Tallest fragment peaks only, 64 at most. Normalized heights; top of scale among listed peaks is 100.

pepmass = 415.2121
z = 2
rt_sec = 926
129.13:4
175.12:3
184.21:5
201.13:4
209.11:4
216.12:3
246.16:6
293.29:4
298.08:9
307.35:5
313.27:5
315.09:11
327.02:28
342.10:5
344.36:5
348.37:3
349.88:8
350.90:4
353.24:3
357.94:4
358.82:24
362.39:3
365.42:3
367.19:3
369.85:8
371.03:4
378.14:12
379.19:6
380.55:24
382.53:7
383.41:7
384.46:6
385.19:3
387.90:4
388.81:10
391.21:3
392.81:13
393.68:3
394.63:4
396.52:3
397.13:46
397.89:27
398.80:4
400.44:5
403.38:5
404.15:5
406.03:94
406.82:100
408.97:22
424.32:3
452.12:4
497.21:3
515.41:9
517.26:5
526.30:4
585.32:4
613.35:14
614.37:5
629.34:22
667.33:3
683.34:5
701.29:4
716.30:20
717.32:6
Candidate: ISNHSSGK (prob. 98%)
Formula: C33H56N12O13; Calculated monoisotopic mass: 828.4090 Da; Precursor mass error: +0.8 ppm; Protein match: Coenzyme A biosynthesis bifunctional protein CoaBC (coaBC, P0ABQ0); Position in protein: 208-215; Stretches of unproven order: S5-G7
Ions assigned: 201.13 is b2; 298.08 is b3-NH3; 315.09 is b3; 358.82 is y7^2; 378.14 is y4; 406.03 is precursor-H2O^2; 452.12 is b4; 497.21 is y5-H2O; 515.41 is y5; 629.34 is y6; 683.34 is b7; 716.30 is y7; 717.32 is y7 M+1

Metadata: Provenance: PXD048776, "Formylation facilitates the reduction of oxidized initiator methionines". The biological source of the sample is Escherichia coli. Experimental condition: method: C18 nanoLC, Orbitrap Fusion Lumos, positive mode, DDA CID. Proteolytic enzyme: trypsin. Fragmentation was done with CID. Fragment tolerance: 0.5 m/z.